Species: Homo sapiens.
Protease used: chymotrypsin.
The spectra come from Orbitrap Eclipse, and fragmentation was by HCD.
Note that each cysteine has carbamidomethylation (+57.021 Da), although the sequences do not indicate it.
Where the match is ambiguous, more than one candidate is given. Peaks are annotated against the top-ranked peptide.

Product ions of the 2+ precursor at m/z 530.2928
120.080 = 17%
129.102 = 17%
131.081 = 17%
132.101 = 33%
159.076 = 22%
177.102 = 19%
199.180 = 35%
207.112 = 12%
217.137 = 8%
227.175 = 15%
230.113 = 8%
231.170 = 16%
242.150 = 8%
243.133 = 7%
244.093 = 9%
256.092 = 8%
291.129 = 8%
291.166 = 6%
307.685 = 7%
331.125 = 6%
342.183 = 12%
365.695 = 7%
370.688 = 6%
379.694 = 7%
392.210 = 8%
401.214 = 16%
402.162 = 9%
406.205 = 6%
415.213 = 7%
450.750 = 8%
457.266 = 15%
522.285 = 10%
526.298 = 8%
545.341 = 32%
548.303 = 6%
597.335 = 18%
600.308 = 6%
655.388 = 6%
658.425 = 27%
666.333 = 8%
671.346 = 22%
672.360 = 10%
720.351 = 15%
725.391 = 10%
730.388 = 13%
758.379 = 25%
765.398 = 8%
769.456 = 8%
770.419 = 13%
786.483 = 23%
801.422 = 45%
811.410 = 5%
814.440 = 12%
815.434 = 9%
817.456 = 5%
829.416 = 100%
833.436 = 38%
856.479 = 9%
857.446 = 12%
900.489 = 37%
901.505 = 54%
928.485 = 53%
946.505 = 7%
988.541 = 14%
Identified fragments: b8 (829.416), y8 (901.505), b9 (928.485), a8 (801.422), a9 (900.489), y1 (132.101), y5 (545.341), y6 (658.425), b7 (758.379), y7 (786.483), b2 (159.076), b6 (671.346), a2 (131.081), y2 (231.170), y9 (988.541), a7 (730.388), b4 (402.162), DQ internal (244.093), QI internal (242.150), b3-18 (256.092), y7-17 (769.456), b7^2+ (379.694), b8^2+ (415.213), b8-18^2+ (406.205), b7-18^2+ (370.688), SDQ internal (331.125), b8-18 (811.410)
Best candidate: ASDQIRSAVL
Reliability: 0.99
Mods: none | Formula: C44H78N14O16 | Calculated monoisotopic mass: 1058.5720 Da | Precursor error: -0.9 ppm | Backbone bonds with an ion: 9 of 9 | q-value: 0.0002 | Species: Homo sapiens | Order not fixed by the main ion series: none